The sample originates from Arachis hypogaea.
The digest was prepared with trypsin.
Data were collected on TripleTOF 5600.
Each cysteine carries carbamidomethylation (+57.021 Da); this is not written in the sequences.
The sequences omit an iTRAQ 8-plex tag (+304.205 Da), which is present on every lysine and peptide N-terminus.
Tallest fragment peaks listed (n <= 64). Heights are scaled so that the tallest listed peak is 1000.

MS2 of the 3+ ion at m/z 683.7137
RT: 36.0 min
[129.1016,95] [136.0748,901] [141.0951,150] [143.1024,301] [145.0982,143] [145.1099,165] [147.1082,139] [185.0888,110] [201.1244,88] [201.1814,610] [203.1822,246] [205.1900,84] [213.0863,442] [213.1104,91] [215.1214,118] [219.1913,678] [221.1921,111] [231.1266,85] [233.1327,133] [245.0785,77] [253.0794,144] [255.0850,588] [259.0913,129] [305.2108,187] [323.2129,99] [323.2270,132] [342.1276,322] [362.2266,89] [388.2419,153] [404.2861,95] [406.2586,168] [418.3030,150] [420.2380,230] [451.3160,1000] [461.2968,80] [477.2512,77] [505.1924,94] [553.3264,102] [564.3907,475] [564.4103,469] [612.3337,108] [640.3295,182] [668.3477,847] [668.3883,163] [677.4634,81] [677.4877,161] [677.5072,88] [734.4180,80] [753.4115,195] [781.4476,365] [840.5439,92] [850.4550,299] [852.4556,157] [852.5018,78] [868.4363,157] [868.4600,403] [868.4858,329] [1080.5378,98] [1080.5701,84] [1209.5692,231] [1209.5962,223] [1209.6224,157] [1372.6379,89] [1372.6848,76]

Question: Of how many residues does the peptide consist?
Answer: Peptide length = 12 residues.

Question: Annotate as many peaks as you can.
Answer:
mz,ion
451.3160,y1
564.4103,y2
677.4877,y3
840.5439,y4
406.2586,b1
553.3264,b2
668.3477,b3
781.4476,b4
868.4600,b5
1080.5378,b7
1209.5962,b8
1372.6379,b9
850.4550,b5-H2O
342.1276,int. PDE
505.1924,int. PDEY
136.0748,Imm-Y
305.2108,whole tag

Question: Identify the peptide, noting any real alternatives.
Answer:
#1 TFDLSPDEYILK | firm, 99%

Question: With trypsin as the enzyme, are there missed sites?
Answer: No.

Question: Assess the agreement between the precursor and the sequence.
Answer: The theoretical value, m/z 683.7170, yields a relative error of -4.8 ppm.

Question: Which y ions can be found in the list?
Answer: y1, y2, y3 and y4.